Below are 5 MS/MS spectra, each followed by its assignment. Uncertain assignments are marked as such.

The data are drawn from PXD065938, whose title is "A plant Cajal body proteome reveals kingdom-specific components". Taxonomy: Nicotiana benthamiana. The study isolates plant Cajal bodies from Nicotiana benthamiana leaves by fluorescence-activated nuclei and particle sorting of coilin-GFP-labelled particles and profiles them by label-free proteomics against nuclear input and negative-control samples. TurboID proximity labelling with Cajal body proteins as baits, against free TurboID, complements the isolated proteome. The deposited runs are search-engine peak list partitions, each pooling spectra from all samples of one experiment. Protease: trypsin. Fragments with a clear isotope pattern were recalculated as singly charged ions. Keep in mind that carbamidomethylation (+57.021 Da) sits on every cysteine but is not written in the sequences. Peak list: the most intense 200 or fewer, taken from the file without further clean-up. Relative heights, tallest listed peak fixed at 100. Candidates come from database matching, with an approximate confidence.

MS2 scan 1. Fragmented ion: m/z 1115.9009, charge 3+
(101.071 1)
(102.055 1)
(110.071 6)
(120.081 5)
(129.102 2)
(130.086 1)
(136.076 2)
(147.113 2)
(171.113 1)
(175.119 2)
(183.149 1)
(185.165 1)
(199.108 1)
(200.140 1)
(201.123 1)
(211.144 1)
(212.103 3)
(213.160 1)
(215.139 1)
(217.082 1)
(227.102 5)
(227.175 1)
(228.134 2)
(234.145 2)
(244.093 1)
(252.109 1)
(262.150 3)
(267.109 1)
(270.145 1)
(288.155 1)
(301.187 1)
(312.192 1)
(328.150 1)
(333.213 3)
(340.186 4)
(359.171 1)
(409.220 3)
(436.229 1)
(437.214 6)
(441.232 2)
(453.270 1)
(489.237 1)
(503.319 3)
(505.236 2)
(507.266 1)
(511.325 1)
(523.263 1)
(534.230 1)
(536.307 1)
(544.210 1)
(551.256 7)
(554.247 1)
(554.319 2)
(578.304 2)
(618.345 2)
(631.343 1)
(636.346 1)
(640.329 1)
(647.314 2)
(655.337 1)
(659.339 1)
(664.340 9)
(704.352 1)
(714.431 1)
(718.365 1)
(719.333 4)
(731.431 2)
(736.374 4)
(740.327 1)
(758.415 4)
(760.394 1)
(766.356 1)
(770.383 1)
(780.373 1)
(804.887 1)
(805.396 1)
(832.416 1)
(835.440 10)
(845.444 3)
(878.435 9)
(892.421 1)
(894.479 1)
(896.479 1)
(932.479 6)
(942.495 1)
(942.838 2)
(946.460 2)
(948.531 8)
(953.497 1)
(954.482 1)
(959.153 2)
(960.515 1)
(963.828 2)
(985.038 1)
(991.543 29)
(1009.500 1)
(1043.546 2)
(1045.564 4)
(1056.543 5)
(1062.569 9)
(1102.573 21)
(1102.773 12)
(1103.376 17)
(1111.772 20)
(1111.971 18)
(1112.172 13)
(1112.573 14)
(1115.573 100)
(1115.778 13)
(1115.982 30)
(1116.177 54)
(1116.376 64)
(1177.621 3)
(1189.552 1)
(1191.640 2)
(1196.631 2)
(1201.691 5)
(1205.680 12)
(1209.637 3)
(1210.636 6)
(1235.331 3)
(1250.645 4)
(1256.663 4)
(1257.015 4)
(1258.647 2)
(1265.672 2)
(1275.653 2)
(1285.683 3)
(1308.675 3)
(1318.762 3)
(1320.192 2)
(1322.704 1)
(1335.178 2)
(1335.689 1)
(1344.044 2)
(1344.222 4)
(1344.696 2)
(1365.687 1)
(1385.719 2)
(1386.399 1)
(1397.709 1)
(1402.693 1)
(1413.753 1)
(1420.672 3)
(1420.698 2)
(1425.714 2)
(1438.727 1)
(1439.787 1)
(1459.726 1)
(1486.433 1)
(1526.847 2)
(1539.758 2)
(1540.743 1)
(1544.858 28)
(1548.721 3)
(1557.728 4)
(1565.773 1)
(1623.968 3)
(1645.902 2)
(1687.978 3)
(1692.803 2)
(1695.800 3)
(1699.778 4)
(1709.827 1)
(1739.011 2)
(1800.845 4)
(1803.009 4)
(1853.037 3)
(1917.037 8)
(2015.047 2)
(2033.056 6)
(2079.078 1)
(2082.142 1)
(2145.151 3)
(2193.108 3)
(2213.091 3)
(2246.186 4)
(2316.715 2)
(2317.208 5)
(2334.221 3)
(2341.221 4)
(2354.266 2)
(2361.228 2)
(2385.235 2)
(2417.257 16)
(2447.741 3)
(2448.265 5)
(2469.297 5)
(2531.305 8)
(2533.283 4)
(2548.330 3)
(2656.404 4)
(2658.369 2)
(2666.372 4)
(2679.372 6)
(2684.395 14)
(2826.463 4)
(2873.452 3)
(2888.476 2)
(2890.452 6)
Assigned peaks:
mz,ion
101.071,Imm-Q
102.055,Imm-E
110.071,Imm-H
120.081,Imm-F
129.102,y1-H2O
130.086,y1-NH3
136.076,Imm-Y
147.113,y1
200.140,a2
215.139,y4-NH3^2
228.134,b2
234.145,y2
312.192,int LTP
328.150,int TPE
333.213,y3
340.186,int PEI
409.220,b9-H2O^2
436.229,b4
441.232,int TPEI
453.270,int PEIL
489.237,int PYLD
503.319,y5
507.266,b5
554.319,int PEILT
578.304,b6
618.345,y6
640.329,b13-NH3^2
659.339,int PYLDGI
704.352,b14-H2O^2
718.365,b8-H2O
731.431,y7
736.374,b8
770.383,b15^2
835.440,b9
948.531,b10
991.543,y9
1062.569,b11
1115.573,prec^3
1205.680,y11
1209.637,b12
1210.636,b12 13C
1318.762,y12
1397.709,a14
1425.714,b14
1526.847,y14-H2O
1539.758,b15
1544.858,y14
1645.902,y15
1699.778,b16
1800.845,b17
Best match: VQAHAASAVLNFSENCTPEILTPYLDGIVSK via the M+1 peak [99%]
Molecular formula: C148H234N38O48S | Intensity explained: 31%

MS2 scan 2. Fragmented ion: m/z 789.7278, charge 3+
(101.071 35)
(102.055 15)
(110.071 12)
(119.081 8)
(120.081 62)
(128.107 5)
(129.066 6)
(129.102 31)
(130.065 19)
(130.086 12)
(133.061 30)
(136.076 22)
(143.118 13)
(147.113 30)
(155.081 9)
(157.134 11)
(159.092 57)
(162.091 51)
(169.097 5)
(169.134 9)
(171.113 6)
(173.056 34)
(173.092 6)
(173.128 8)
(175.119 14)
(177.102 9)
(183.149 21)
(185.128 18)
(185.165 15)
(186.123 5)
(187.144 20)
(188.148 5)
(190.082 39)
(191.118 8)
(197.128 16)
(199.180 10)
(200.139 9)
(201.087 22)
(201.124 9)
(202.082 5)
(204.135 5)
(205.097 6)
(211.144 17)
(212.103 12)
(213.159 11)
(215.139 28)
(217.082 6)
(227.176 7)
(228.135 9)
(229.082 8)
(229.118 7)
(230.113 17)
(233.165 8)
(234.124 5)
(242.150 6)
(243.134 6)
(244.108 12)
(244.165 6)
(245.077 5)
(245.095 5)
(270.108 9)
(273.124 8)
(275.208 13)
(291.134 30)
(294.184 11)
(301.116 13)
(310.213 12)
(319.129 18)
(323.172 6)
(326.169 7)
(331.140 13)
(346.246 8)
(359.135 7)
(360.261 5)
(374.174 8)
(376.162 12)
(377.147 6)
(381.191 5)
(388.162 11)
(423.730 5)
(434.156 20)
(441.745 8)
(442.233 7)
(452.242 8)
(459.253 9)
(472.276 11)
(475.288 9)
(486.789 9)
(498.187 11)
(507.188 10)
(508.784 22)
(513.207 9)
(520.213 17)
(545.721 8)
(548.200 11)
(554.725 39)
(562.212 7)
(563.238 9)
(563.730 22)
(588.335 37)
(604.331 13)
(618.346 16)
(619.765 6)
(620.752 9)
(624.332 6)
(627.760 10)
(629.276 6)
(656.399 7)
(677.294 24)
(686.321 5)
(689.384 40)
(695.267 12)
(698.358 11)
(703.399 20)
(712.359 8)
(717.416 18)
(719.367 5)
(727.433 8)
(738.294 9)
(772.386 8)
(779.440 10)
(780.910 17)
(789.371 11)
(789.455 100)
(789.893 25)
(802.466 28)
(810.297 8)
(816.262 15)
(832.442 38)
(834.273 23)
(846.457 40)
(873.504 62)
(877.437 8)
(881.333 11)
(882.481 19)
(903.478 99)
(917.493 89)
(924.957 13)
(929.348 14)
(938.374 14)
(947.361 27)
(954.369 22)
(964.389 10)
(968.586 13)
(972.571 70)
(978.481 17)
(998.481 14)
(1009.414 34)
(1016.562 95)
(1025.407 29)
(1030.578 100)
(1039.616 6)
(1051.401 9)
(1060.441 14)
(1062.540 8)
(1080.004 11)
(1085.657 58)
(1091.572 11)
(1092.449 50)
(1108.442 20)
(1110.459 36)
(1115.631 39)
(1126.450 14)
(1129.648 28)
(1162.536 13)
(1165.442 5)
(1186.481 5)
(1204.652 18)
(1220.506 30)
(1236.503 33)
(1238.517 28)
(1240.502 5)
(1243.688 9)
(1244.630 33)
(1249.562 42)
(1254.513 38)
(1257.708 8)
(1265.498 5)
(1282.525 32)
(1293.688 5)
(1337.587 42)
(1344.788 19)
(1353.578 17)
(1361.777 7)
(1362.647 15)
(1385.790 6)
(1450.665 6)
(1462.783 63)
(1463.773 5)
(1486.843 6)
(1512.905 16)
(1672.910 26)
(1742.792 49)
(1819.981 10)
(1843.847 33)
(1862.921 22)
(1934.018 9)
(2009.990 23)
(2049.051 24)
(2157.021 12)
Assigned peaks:
mz,ion
102.055,Imm-E
120.081,Imm-F
129.102,y1-H2O
130.086,y1-NH3
147.113,y1
162.091,a1
275.208,y2
291.134,a2
301.116,b2-H2O
319.129,b2
377.147,int DNF
434.156,b3
442.233,int PTDK
486.789,y9^2
548.200,b4
588.335,y5
689.384,y6
695.267,b5
779.440,y15^2
802.466,y7
810.297,b6
873.504,y8
881.333,b7
972.571,y9
1051.401,b9-H2O
1085.657,y10
1165.442,b10-H2O
1265.498,b11-NH3
1282.525,b11
1385.790,y13
1486.843,y14
1672.910,y16
1819.981,y17
1934.018,y18
2049.051,y19
Best match: [Acetyl]-FEDNFDATSNVIVAITPTDKK [90%]
Molecular formula: C105H163N25O37 | Precursor mass error: -1.1 ppm | Intensity explained: 21%

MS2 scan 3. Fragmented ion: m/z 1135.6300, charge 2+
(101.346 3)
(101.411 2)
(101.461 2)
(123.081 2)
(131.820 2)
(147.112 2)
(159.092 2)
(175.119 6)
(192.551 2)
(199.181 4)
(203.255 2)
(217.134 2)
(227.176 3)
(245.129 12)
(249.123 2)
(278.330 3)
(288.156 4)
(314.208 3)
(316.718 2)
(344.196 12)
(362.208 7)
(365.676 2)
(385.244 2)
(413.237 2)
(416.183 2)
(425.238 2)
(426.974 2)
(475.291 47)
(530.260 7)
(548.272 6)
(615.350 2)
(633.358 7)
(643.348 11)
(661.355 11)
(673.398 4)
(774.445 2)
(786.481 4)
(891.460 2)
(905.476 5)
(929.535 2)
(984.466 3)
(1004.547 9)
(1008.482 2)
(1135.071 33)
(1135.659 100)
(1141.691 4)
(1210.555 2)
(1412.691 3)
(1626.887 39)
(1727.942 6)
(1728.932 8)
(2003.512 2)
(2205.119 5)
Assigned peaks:
mz,ion
175.119,y1
199.181,a2
227.176,b2
288.156,int SVT
425.238,b4-H2O
673.398,y6
786.481,y7
1141.691,y10
1626.887,y14
1727.942,y15
1728.932,y15 13C
Best match: ILESVTPEQMLEILQTAVVR via the M+1 peak [90%]
Molecular formula: C100H173N25O32S | Intensity explained: 20%

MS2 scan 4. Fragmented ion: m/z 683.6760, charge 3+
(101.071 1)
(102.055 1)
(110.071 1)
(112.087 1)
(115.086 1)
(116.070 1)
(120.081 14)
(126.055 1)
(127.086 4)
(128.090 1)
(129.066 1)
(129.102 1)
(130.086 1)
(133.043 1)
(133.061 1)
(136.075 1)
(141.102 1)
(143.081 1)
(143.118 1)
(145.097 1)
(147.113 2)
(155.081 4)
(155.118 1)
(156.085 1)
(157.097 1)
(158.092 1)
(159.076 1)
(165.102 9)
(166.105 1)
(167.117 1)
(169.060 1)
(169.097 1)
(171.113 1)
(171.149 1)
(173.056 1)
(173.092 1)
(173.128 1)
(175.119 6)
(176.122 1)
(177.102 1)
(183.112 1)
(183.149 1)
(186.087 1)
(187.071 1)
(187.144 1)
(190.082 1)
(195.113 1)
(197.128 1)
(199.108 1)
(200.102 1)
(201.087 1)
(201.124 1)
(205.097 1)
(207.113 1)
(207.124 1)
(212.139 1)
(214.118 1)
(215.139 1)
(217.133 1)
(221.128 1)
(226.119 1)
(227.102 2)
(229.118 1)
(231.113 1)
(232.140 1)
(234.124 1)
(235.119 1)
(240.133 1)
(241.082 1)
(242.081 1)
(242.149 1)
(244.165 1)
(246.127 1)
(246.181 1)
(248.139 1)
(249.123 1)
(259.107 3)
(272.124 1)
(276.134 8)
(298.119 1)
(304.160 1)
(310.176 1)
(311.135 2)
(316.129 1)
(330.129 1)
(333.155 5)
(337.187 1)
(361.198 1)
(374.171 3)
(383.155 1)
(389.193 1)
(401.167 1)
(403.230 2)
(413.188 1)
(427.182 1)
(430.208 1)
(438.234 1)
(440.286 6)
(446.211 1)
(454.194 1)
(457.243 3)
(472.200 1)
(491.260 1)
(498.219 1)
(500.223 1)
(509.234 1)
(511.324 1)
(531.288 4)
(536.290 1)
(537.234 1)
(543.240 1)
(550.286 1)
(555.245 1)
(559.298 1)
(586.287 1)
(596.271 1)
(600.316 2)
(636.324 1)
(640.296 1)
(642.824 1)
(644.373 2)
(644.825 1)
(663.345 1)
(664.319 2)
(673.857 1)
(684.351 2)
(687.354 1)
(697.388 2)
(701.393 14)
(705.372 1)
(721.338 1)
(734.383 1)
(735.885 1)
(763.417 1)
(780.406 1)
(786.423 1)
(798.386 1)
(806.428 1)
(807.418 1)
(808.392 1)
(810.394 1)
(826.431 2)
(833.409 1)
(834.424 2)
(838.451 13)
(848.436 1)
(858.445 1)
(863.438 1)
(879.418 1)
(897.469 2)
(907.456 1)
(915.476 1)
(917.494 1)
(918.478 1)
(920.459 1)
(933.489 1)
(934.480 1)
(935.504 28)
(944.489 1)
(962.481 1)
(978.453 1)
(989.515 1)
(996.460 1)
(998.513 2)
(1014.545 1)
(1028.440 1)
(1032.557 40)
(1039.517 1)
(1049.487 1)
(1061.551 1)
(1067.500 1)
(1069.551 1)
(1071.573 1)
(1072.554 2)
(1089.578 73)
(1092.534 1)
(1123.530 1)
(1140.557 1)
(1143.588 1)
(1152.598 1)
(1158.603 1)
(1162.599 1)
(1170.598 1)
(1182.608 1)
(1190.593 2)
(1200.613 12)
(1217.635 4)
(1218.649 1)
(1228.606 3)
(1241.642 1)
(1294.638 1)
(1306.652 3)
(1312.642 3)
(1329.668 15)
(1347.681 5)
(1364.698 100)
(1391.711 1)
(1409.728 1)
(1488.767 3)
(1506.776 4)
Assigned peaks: none made
Best match: no reliable match

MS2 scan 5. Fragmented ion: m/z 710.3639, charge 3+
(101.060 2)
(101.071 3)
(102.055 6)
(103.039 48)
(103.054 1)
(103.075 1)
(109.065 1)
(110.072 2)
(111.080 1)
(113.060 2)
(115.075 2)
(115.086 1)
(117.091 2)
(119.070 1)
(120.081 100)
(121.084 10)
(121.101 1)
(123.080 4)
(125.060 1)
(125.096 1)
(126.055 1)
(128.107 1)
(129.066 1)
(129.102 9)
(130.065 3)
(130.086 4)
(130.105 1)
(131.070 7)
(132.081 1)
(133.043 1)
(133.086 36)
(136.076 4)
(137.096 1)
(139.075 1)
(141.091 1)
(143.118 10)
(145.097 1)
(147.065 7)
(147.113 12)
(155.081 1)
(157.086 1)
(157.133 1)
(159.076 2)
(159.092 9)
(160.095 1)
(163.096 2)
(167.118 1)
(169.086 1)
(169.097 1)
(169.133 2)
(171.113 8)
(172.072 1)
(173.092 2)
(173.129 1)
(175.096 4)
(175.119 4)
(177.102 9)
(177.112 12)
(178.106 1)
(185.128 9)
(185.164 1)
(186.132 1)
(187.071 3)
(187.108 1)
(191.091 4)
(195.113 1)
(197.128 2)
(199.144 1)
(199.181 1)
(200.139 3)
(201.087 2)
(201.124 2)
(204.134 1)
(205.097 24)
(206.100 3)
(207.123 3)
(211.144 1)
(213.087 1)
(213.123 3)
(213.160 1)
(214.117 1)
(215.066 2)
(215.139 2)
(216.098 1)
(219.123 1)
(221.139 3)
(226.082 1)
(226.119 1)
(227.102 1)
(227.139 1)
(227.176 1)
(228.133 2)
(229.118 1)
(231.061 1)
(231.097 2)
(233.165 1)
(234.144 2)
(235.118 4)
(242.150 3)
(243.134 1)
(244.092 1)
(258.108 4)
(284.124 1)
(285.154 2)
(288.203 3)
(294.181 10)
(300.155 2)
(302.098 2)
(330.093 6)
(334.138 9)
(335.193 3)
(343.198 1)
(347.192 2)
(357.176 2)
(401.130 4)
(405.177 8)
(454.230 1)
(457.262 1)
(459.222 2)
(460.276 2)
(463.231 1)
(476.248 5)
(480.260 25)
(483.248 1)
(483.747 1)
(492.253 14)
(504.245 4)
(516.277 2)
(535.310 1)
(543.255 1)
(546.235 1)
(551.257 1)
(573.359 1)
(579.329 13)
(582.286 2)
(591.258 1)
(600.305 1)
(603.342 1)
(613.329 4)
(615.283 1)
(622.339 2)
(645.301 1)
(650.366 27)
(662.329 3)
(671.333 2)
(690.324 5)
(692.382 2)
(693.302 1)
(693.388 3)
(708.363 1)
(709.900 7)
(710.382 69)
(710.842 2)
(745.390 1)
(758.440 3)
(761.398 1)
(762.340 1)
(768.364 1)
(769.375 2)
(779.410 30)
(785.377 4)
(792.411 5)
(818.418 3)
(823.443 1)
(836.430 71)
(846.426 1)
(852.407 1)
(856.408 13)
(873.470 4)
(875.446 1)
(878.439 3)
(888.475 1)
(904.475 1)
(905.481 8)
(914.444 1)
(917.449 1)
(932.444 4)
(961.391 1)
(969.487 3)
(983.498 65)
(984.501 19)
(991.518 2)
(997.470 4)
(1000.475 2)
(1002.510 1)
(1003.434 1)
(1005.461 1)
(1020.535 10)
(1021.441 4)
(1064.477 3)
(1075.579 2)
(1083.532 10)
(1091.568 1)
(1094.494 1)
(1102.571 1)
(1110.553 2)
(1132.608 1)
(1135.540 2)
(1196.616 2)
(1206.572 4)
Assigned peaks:
mz,ion
102.055,Imm-E
109.065,y2-NH3^2
120.081,Imm-F
121.084,Imm-F 13C
129.102,y1-H2O
130.086,y1-NH3
130.105,y1-H2O 13C
143.118,a2
147.113,y1
159.092,y3-H2O^2
171.113,b2
234.144,y2
242.150,b3
258.108,int EAG
335.193,y3
343.198,b4
454.230,b5-H2O
476.248,y9-H2O^2
535.310,y5
582.286,b7-H2O
622.339,y6
671.333,b8
769.375,y7
785.377,b9
792.411,y8-CH4SO
856.408,y8
932.444,b10
969.487,y9
1083.532,y10
1196.616,y11
Best match: AVATEAGANFINISM[Oxidation]SSITSK via the M+1 peak [90%]
Molecular formula: C90H150N24O33S | Intensity explained: 23%